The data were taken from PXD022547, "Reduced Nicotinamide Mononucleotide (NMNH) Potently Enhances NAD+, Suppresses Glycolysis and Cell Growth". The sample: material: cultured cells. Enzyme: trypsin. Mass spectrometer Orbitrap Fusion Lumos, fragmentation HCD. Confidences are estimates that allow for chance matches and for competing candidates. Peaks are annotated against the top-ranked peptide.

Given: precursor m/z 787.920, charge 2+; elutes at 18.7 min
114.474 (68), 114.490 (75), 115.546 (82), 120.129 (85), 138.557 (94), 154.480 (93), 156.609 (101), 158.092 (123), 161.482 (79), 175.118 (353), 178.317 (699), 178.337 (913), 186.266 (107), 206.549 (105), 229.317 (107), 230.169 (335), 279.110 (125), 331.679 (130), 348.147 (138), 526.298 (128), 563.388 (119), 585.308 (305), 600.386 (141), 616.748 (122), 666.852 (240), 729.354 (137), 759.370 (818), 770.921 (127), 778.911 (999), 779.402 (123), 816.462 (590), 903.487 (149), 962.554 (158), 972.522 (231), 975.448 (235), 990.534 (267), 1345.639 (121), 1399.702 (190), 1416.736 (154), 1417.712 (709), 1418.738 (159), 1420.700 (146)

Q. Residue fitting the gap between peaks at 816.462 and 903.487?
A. They sit 87.025 apart, and that matches serine (S) (residue mass 87.032).

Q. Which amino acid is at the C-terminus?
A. R = arginine.

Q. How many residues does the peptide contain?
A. 12 amino acid residues.

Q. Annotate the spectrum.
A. y1 at 175.118, y5 at 585.308, y7 at 759.370, y9 at 975.448, y10++ at 666.852, b3 at 600.386, b5 at 816.462, b6 at 903.487, b7 at 990.534, y1-NH3 at 158.092, b7-H2O at 972.522, precursor-H2O++ at 778.911, precursor-NH3++ at 779.402, cleaved tag at 230.169

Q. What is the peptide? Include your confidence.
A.
  ELK(+229.16)TDSSPNQAR - 99%

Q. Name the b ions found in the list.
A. b3, b5, b6 and b7.

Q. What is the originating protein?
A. Polypyrimidine tract-binding protein 1 (PTBP1, P26599), residues 135 to 146.

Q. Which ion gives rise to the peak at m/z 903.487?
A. That's b6 at m/z 903.487, in other words the first 6 residues (ELKTDS), charge 1+.

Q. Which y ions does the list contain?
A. y1, y5, y7, y9 and y10.